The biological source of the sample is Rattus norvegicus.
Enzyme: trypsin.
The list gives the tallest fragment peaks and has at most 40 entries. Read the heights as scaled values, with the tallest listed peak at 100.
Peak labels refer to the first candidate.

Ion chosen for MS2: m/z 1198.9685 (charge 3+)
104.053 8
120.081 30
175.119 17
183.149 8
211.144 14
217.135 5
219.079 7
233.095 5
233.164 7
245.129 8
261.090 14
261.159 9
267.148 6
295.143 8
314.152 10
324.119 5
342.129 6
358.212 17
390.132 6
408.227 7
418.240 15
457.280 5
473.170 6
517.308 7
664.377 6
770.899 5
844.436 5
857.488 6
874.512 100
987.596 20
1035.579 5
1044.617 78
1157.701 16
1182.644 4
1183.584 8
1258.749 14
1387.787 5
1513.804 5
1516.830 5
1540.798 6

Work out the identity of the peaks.
175.119 y1 +R, 418.240 y4 +GSV, 517.308 y5 +V, 664.377 y6 +F, 874.512 y8 +PL, 987.596 y9 +I, 1044.617 y10 +G, 1157.701 y11 +I, 1258.749 y12 +T, 1387.787 y13 +E, 1516.830 y14 +E, 219.079 b2 +MS, 1183.584 b10, 1540.798 b13 +PFI, 770.899 b13²⁺, 844.436 b14²⁺ +F, 857.488 y8-NH3, 314.152 b3-H2O, 183.149 internal IP-CO, 211.144 internal IP, 217.135 internal PF-CO, 233.095 internal ME-CO, 233.164 internal FL-CO, 245.129 internal PF, 261.090 internal ME, 261.159 internal FL, 267.148 internal FF-CO, 295.143 internal FF, 358.212 internal PFI, 390.132 internal MEE, 408.227 internal FFL, 457.280 internal PLFV, 104.053 M immonium, 120.081 F immonium

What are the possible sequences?
MSLSSFFLNRPFIFFIMEETIGIPLFVGSVR 99%

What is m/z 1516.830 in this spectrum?
The m/z 1516.830 peak is y14, meaning the last 14 residues (EETIGIPLFVGSVR), charge 1+.

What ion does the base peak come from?
The peak at m/z 874.512 comes from y8, that is, the last 8 residues (PLFVGSVR), charge 1+.

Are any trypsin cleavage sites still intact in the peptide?
None were missed.

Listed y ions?
y1, y4, y5, y6, y8, y9, y10, y11, y12, y13 and y14.